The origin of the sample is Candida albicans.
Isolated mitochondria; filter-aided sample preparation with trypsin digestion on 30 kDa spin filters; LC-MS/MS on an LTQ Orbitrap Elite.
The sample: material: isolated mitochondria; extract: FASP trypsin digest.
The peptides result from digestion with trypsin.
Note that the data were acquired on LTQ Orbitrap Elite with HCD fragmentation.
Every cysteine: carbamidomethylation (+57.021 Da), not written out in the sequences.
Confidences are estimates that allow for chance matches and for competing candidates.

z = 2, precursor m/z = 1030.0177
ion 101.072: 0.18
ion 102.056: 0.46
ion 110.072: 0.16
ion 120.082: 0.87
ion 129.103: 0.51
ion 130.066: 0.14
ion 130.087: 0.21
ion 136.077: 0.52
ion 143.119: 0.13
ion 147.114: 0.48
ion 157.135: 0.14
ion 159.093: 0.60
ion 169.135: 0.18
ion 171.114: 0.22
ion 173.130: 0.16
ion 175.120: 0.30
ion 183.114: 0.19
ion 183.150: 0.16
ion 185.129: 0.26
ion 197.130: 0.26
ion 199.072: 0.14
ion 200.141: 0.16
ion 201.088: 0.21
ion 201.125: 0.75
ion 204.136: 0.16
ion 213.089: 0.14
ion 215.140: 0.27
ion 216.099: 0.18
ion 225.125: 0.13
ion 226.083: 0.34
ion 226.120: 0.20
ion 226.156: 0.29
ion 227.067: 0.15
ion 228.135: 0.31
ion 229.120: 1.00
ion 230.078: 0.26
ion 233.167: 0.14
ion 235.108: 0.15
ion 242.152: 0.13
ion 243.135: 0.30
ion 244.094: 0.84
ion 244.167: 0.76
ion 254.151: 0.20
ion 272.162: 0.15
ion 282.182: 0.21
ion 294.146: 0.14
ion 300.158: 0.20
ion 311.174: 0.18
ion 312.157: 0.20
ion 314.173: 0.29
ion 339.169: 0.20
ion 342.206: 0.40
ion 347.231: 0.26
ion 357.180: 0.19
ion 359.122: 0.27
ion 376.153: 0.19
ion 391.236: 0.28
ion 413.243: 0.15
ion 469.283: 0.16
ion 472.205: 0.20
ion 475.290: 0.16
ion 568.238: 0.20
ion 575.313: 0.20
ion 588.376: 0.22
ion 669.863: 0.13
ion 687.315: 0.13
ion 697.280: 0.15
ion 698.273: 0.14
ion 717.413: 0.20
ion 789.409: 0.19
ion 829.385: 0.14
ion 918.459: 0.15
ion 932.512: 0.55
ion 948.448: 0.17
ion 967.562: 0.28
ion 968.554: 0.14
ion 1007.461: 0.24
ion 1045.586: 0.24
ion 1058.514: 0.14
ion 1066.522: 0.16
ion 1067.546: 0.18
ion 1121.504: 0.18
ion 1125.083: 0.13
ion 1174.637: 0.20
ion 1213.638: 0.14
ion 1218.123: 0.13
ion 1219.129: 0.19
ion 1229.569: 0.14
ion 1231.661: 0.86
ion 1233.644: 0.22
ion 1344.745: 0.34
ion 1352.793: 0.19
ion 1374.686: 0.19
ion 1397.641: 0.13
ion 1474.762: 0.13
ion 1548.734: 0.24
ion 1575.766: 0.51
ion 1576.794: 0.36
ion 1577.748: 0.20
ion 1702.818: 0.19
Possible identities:
1) ENINDELGEISQELQSLK, 99%
Modified residues: none
Precursor error: +4.4 ppm
Intensity explained: 32%
From protein: Peroxisomal membrane protein PEX14 (PEX14, A0A1D8PSW1)
Location: 230-247
Organism: Candida albicans
Precursor neutral mass: 2058.021 Da
Fragment assignments:
- 101.072: imm(Q)
- 102.056: a1
- 129.103: y1-H2O
- 130.087: y1-NH3
- 147.114: y1
- 216.099: a2
- 226.083: b2-H2O
- 227.067: b2-NH3
- 244.094: b2
- 300.158: ELG internal
- 339.169: b3-H2O
- 347.231: y3
- 357.180: b3
- 359.122: NDE internal
- 413.243: LGEI internal
- 472.205: INDE internal
- 475.290: y4
- 568.238: b5-H2O
- 588.376: y5
- 697.280: b6-H2O
- 698.273: b6-NH3
- 717.413: y6
- 932.512: y8
- 1045.586: y9
- 1174.637: y10
- 1213.638: y11-H2O
- 1231.661: y11
- 1344.745: y12